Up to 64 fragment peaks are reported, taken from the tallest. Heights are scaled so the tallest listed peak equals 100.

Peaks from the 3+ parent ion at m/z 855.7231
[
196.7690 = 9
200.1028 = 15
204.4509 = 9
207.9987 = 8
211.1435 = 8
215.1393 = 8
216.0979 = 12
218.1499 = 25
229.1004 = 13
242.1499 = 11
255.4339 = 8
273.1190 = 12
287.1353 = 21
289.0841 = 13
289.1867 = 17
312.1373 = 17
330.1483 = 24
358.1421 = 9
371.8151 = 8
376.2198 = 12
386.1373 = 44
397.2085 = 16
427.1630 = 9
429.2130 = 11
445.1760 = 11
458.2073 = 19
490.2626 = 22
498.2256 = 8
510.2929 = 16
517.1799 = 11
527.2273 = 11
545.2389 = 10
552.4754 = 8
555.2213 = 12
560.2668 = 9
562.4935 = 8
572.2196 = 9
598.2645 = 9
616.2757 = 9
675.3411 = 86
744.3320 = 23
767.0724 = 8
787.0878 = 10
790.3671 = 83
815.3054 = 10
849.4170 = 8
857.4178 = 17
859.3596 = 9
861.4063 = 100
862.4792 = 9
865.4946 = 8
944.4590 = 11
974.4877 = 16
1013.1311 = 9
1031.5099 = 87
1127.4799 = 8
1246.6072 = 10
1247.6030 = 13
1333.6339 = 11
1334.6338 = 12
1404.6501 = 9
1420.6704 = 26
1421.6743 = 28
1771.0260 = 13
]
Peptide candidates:
- [Acetyl]-MDPMTQSAQISSSQGLADGQNSAAK	0.99
Mass error: -0.3 ppm | Matched intensity: 72% | Source protein: Reticulon (rtn3, A0A8P4G0V0) | Taxon: Dicentrarchus labrax | Precursor neutral mass: 2564.147 Da | Order not fixed by the main ion series: M1-D2, T5-I10, S13-Q14, G19-Q20, A24-K25
Fragment annotation: 218.15 = y2, 289.19 = y3, 376.22 = y4, 490.26 = y5, 675.34 = y7, 790.37 = y8, 861.41 = y9, 974.49 = y10, 1031.51 = y11, 1246.61 = y13, 1333.63 = y14, 1420.67 = y15, 289.08 = b2, 386.14 = b3, 517.18 = b4, 815.31 = b7-H2O, 1127.48 = b10-H2O, 358.14 = a3, 200.10 = int. AQ, 216.10 = int. QS, 229.10 = int. PM, 242.15 = int. QI, 273.12 = int. SQG, 287.14 = int. QSA, 312.14 = int. PMT-H2O, 330.15 = int. PMT, 445.18 = int. DPMT, 458.21 = int. PMTQ, 545.24 = int. PMTQS, 616.28 = int. PMTQSA, 1247.60 = y13 isotope, 1334.63 = y14 isotope, 1421.67 = y15 isotope

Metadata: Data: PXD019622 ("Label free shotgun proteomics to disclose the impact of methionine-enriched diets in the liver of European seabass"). Species of origin: Dicentrarchus labrax. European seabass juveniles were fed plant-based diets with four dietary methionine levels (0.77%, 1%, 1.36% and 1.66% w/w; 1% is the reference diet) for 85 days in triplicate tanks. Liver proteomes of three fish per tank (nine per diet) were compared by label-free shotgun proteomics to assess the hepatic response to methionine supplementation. Sample conditions: material: liver; time: 85 days of feeding. The sample was digested using trypsin. Data acquired on Q Exactive.